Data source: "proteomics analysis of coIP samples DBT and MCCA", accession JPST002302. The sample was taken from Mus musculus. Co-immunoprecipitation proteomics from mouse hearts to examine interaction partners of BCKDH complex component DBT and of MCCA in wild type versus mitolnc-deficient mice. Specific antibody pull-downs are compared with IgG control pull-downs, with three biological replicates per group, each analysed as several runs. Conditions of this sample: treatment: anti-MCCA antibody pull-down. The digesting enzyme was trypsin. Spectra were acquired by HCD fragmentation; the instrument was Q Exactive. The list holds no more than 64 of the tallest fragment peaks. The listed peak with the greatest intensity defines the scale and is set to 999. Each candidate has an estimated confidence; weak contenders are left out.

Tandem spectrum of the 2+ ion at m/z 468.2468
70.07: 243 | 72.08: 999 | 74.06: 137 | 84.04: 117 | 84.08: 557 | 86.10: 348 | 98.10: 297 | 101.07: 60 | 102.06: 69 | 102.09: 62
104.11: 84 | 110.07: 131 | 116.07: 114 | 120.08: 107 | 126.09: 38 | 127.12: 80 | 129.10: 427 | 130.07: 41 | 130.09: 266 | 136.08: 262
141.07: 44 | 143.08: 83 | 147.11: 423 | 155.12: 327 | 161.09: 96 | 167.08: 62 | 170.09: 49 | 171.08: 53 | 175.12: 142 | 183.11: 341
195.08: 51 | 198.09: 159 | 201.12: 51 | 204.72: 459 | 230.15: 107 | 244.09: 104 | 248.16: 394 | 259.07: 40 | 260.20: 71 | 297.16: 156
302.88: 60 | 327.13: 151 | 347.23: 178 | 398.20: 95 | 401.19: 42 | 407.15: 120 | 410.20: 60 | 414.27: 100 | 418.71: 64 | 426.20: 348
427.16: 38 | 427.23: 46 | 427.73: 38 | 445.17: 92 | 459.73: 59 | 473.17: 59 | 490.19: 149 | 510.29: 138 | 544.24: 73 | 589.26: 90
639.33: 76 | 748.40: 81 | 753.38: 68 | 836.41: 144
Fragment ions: y1 = 147.11, y2 = 248.16, y3 = 347.23, y4 = 510.29, y5 = 639.33, y6 = 753.38, b1 = 126.09, b2 = 183.11, b3 = 297.16, b4 = 426.20, b5 = 589.26, y1-H2O = 129.10, y1-NH3 = 130.09, y2-H2O = 230.15, a1 = 98.10, a2 = 155.12, a4 = 398.20, p-NH3^2 = 459.73, internal VT = 201.12, internal NE = 244.09, internal NEY = 407.15, immonium V = 72.08, immonium T = 74.06, immonium E-H2O = 84.04, immonium K-NH3 = 84.08, immonium E = 102.06, immonium Y = 136.08
Leading candidate: [Delta:H(2)C(2)]-VGNEYVTK
Conf.: 75%